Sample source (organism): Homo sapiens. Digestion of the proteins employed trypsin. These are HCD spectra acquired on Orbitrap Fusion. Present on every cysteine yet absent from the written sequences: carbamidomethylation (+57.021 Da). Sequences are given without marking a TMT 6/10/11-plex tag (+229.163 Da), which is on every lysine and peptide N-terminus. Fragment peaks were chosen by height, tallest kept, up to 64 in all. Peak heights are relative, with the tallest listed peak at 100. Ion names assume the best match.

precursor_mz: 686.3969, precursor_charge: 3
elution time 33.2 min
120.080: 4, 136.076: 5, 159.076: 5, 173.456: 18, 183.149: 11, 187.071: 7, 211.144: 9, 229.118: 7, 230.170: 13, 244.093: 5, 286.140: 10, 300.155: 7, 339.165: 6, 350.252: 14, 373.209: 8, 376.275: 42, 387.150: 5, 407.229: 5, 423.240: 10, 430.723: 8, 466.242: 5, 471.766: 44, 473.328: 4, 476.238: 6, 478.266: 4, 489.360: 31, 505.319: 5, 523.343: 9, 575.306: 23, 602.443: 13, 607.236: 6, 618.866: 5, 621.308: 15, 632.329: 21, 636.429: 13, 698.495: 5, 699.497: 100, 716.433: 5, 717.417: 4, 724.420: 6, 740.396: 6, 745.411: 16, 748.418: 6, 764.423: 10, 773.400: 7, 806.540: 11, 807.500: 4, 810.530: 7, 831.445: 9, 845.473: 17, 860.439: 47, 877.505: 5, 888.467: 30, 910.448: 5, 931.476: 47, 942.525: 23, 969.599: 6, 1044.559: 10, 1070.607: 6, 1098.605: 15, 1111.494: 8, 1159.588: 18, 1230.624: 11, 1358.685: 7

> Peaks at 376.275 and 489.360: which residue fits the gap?
Gap 113.085: leucine or isoleucine (L/I), residue mass 113.084.

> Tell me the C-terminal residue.
K, that is, lysine.

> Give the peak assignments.
159.076 -> int. DA-CO, 183.149 -> int. PL-CO, 187.071 -> int. DA, 211.144 -> int. PL, 229.118 -> int. LD, 230.170 -> whole tag, 286.140 -> int. GLD, 300.155 -> int. LDA, 350.252 -> y4++, 376.275 -> y1, 476.238 -> b2, 489.360 -> y2, 575.306 -> b3, 602.443 -> y3, 632.329 -> b4, 699.497 -> y4, 717.417 -> a5, 745.411 -> b5, 810.530 -> y5-NH3, 860.439 -> b6, 931.476 -> b7, 1044.559 -> b8, 1159.588 -> b9, 1230.624 -> b10, 1358.685 -> b11

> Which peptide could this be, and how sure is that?
DMVGLDALDAQPLLK, very high, 99%

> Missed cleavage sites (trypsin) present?
None.

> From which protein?
Angiotensin-converting enzyme (ACE, P12821), residues 587 to 601.